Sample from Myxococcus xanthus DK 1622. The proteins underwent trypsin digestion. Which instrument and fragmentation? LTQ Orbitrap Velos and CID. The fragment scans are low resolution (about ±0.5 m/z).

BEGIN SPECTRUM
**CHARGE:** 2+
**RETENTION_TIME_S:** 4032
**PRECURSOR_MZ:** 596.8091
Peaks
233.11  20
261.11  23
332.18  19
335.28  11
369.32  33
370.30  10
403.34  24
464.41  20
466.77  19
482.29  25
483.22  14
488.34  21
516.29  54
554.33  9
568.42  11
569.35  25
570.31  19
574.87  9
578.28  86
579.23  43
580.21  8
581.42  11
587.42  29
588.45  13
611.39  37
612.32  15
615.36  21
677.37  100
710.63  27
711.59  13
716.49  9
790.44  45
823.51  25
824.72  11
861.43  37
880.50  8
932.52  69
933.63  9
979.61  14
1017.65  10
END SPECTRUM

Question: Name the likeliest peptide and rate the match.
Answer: FLAALVNEC(+57.02)R, 0.99

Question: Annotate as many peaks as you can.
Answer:
ion	m/z
y5	677.37
y4	578.28
y8	932.52
b5	516.29
y6	790.44
y4 iso1	579.23
y7	861.43
b4	403.34
b2	261.11
b6	615.36
y3	464.41
a2	233.11
y8 2+	466.77
b3	332.18
y2	335.28
y8 iso1	933.63

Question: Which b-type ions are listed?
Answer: b2, b3, b4, b5 and b6.

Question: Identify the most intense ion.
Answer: For m/z 677.37, the assignment is y5: the last 5 residues (VNECR), charge 1+.

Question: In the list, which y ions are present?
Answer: y2, y3, y4, y5, y6, y7 and y8.

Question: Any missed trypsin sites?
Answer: No site was missed.